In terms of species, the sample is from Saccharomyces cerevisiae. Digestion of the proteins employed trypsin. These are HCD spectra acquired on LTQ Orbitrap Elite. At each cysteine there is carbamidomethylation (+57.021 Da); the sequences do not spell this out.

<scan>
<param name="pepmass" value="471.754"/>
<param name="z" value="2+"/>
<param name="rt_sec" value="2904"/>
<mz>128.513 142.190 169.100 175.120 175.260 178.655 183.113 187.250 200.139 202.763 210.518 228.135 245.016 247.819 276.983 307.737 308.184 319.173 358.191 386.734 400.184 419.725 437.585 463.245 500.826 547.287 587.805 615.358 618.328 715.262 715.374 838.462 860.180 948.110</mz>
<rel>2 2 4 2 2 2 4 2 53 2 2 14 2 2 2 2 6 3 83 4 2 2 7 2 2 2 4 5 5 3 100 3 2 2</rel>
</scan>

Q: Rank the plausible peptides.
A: NLPAK(+100.02)SGR, probable

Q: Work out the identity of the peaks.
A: 175.120 (y1); 319.173 (y3); 547.287 (y4); 618.328 (y5); 715.374 (y6); 358.191 (y6^2+); 228.135 (b2); 200.139 (a2); 463.245 (precursor-NH3^2+)

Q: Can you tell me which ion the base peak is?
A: The signal at m/z 715.374 corresponds to y6, namely the last 6 residues (PAKSGR), charge 1+.

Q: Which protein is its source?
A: ATP synthase subunit delta, mitochondrial (ATP16, Q12165), residues 53 to 60.

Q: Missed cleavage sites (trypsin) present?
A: There are none.